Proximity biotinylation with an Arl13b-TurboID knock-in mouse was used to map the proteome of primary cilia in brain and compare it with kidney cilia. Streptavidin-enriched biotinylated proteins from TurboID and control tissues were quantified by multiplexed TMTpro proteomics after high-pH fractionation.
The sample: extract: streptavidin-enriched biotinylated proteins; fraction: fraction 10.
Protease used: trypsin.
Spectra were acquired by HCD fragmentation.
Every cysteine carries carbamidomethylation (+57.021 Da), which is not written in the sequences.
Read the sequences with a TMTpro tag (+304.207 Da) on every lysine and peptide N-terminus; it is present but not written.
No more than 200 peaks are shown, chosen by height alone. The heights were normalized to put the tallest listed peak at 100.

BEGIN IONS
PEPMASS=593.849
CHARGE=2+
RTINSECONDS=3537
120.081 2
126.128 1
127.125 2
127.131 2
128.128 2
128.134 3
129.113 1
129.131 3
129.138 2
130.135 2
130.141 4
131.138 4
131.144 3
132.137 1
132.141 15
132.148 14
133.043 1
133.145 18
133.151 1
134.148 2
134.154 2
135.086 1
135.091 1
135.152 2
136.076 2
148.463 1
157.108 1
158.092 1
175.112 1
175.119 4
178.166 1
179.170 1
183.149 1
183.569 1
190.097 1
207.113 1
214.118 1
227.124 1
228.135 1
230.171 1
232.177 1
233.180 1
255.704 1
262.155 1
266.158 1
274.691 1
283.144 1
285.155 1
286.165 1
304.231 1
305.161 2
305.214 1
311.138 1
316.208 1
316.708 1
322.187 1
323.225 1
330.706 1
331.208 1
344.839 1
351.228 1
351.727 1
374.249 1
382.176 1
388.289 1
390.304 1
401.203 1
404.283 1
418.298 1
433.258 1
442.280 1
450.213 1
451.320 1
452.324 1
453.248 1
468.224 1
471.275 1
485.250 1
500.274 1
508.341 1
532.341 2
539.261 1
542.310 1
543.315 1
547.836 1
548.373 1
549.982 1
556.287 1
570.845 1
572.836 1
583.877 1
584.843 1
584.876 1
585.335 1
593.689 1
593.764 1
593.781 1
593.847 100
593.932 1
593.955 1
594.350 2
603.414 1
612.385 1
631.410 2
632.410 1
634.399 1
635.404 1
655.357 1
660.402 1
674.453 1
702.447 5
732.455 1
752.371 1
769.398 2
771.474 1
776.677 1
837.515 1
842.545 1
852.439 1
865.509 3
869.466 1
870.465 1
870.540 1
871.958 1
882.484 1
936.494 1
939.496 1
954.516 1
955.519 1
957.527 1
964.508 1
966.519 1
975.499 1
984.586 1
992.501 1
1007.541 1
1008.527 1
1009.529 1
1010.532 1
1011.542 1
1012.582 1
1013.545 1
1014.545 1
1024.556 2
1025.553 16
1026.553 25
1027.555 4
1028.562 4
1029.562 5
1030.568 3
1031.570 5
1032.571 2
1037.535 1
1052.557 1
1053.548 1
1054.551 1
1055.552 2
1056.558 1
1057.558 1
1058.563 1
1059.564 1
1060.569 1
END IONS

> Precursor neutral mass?
Take the m/z, subtract 1.00728, multiply what remains by 2, and you get 1185.683 Da.

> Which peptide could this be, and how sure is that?
- LNVAYFR (prob. 99%)

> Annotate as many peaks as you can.
593.847 = precursor++, 133.145 = tag reporter, 132.141 = tag reporter, 132.148 = tag reporter, 702.447 = b4+, 131.138 = tag reporter, 175.119 = y1+, 130.141 = tag reporter, 131.144 = tag reporter, 865.509 = b5+, 128.134 = tag reporter, 129.131 = tag reporter, 135.152 = tag reporter, 130.135 = tag reporter, 136.076 = immonium Y, 128.128 = tag reporter, 631.410 = b3+, 594.350 = precursor++ M+1, 127.131 = tag reporter, 120.081 = immonium F, 129.138 = tag reporter, 127.125 = tag reporter, 134.154 = tag reporter, 532.341 = b2+, 305.161 = y2-NH3+, 769.398 = y6+, 134.148 = tag reporter, 133.151 = tag reporter, 418.298 = b1+, 158.092 = y1-NH3+, 126.128 = tag reporter, 1012.582 = b6+, 468.224 = y3-NH3+, 556.287 = y4+, 305.214 = tag ion, 752.371 = y6-NH3+, 322.187 = y2+, 837.515 = a5+, 485.250 = y3+, 585.335 = precursor-NH3++, 655.357 = y5+, 603.414 = a3+, 584.843 = precursor-H2O++, 984.586 = a6+, 390.304 = a1+, 539.261 = y4-NH3+, 157.108 = y1-H2O+, 132.137 = tag reporter, 285.155 = internal-NVA, 129.113 = immonium R, 632.410 = b3+ M+1, 674.453 = a4+, 382.176 = internal-AYF

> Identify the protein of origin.
Transformation/transcription domain-associated protein (Trrap, Q80YV3), residues 2411 to 2417.

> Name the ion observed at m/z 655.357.
Ion y5+ is the peak at m/z 655.357: the last 5 residues (VAYFR), charge 1+.

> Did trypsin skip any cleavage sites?
None were missed.

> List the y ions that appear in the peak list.
y1, y2, y3, y4, y5 and y6.